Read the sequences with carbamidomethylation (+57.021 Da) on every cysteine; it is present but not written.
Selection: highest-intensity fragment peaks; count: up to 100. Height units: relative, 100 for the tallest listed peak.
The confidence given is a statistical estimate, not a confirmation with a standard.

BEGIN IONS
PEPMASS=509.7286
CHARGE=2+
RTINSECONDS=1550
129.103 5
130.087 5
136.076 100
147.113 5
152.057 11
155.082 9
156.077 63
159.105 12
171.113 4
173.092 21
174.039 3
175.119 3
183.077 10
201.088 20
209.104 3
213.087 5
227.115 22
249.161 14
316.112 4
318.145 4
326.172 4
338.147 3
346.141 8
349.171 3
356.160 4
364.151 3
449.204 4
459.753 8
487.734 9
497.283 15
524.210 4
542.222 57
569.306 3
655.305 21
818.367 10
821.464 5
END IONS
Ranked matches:
- EAYLGEEAH [confident]
Monoisotopic mass: 1017.4403 Da; Mass error: +2.3 ppm; Bonds covered: 6 of 8; Source protein: Branched-chain amino acid ABC transporter, ATP-binding protein (BruAb2_0027, Q57A55); Precursor neutral mass: 1017.443 Da
Ion assignments: 156.077 y1, 227.115 y2, 356.160 y3, 542.222 y5, 655.305 y6, 818.367 y7, 201.088 b2, 364.151 b3, 209.104 y2-H2O, 338.147 y3-H2O, 524.210 y5-H2O, 183.077 b2-H2O, 346.141 b3-H2O, 173.092 a2, 171.113 LG internal, 316.112 GEE internal, 136.076 imm(Y)

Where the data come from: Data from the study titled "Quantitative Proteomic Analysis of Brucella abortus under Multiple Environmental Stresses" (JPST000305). Sample: Brucella abortus. Sample details: strain: 104-M; material: cells. Proteins were digested with trypsin. The instrument was Q Exactive.